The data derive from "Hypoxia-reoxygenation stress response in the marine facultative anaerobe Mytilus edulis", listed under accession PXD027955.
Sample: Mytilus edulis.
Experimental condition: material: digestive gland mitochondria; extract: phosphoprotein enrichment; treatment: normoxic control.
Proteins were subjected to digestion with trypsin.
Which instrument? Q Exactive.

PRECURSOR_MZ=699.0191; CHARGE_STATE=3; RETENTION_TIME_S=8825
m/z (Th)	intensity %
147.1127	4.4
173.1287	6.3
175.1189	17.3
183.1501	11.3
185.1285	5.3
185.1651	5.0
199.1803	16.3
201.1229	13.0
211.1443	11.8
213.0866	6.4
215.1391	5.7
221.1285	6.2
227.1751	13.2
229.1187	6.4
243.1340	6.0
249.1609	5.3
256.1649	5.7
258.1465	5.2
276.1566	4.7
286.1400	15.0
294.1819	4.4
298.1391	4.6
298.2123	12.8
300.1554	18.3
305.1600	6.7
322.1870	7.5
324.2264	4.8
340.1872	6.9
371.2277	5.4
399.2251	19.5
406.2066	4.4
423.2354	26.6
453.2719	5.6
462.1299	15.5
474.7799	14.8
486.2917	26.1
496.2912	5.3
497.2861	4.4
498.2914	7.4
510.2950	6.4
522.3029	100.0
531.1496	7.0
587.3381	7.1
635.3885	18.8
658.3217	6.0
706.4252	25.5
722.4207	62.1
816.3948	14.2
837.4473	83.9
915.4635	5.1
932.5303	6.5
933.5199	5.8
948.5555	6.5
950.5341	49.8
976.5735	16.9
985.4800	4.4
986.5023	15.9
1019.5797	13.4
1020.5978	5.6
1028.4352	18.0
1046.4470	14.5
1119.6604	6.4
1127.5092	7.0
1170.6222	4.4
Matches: {"VGELVC[Carbamidomethyl]EGDSVLDSIVTFR": "99%"}
Molecular formula: C90H147N23O32S; Precursor mass error: +2.5 ppm; Protein match: CNTNAP2 (MEDL_49520, A0A8S3TT67); Position in protein: 800-818; Protein's organism: Mytilus edulis; Precursor neutral mass: 2094.035 Da; Order not shown by the fragments: V1-E3, E7-S10
Labelled peaks: 173.1287 [internal SI-CO] | 175.1189 [y1] | 201.1229 [internal SI] | 215.1391 [internal EL-CO] | 229.1187 [internal LD] | 243.1340 [internal EL] | 258.1465 [a3] | 286.1400 [b3] | 300.1554 [internal GEL] | 305.1600 [y2-NH3] | 322.1870 [y2] | 371.2277 [a4] | 399.2251 [b4] | 406.2066 [y3-NH3] | 423.2354 [y3] | 462.1299 [internal C[Carbamidomethyl]EGD] | 498.2914 [b5] | 522.3029 [y4] | 635.3885 [y5] | 658.3217 [b6] | 722.4207 [y6] | 837.4473 [y7] | 950.5341 [y8] | 1028.4352 [b10-H2O] | 1046.4470 [b10] | 1127.5092 [b11-H2O]